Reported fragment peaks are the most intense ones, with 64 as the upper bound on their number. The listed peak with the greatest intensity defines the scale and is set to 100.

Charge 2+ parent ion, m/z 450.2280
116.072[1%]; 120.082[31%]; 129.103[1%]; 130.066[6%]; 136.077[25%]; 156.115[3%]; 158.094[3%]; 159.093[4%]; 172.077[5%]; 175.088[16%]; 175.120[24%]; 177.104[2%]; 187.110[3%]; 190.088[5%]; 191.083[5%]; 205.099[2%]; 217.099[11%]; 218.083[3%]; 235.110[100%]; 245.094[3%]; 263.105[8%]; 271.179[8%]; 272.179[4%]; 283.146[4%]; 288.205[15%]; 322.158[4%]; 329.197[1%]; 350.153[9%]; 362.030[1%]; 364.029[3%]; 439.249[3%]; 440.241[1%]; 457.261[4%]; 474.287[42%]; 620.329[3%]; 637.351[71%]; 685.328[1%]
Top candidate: DFYWLR
Certainty: 0.95
Chemical formula: C45H58N10O10; Precursor mass error: +8.6 ppm; Explained intensity: 81%; Species: Homo sapiens; Neutral mass: 898.441 Da
Matched peaks:
116.072[1%] "n/a"; 120.082[31%] "Imm-F"; 129.103[1%] "n/a"; 130.066[6%] "n/a"; 136.077[25%] "Imm-Y"; 156.115[3%] "n/a"; 158.094[3%] "y1-NH3"; 159.093[4%] "Imm-W"; 172.077[5%] "n/a"; 175.088[16%] "n/a"; 175.120[24%] "y1"; 177.104[2%] "n/a"; 187.110[3%] "n/a"; 190.088[5%] "n/a"; 191.083[5%] "n/a"; 205.099[2%] "n/a"; 217.099[11%] "n/a"; 218.083[3%] "n/a"; 235.110[100%] "a2"; 245.094[3%] "b2-H2O"; 263.105[8%] "b2"; 271.179[8%] "y2-NH3"; 272.179[4%] "n/a"; 283.146[4%] "n/a"; 288.205[15%] "y2"; 322.158[4%] "internal-YW-CO"; 329.197[1%] "n/a"; 350.153[9%] "internal-YW"; 362.030[1%] "n/a"; 364.029[3%] "n/a"; 439.249[3%] "n/a"; 440.241[1%] "n/a"; 457.261[4%] "y3-NH3"; 474.287[42%] "y3"; 620.329[3%] "y4-NH3"; 637.351[71%] "y4"; 685.328[1%] "n/a"

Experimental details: The biological material was derived from Homo sapiens. Enzyme used for proteolysis: trypsin. The spectra were recorded with HCD fragmentation.